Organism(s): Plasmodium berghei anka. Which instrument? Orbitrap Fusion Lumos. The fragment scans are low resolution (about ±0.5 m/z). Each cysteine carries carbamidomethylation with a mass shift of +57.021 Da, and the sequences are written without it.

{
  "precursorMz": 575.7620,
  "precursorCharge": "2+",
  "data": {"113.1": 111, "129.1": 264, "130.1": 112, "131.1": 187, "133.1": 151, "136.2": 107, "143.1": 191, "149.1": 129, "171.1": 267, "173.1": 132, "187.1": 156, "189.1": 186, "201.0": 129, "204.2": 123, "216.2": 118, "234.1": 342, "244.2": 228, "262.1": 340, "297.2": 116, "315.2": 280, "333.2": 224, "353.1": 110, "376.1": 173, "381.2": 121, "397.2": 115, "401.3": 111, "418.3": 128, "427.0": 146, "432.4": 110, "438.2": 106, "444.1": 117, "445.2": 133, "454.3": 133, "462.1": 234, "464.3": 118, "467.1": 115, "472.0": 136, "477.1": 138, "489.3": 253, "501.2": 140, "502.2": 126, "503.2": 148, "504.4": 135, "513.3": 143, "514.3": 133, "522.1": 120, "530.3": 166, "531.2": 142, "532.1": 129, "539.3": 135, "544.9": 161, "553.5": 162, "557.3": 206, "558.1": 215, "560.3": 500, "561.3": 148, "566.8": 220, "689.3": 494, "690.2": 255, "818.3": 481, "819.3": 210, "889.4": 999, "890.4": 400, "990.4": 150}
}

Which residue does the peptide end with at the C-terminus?
That is arginine (R).

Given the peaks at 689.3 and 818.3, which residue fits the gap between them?
Peak-to-peak difference 129.0; matches glutamate (E), residue mass 129.0.

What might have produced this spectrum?
CTAEEALNSR - 99%

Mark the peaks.
234.1 is a2, 262.1 is y2 or b2, 333.2 is b3, 376.1 is y3, 444.1 is b4-H2O, 445.2 is y8(2+), 462.1 is b4, 489.3 is y4, 560.3 is y5, 561.3 is y5 isotope, 566.8 is parent-H2O(2+), 689.3 is y6, 690.2 is y6 isotope, 818.3 is y7, 819.3 is y7 isotope, 889.4 is y8, 890.4 is y8 isotope, 990.4 is y9

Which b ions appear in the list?
b3 and b4.

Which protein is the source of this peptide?
Calcium-dependent protein kinase 1 (CDPK1, A0A509AHB6), residues 313 to 322.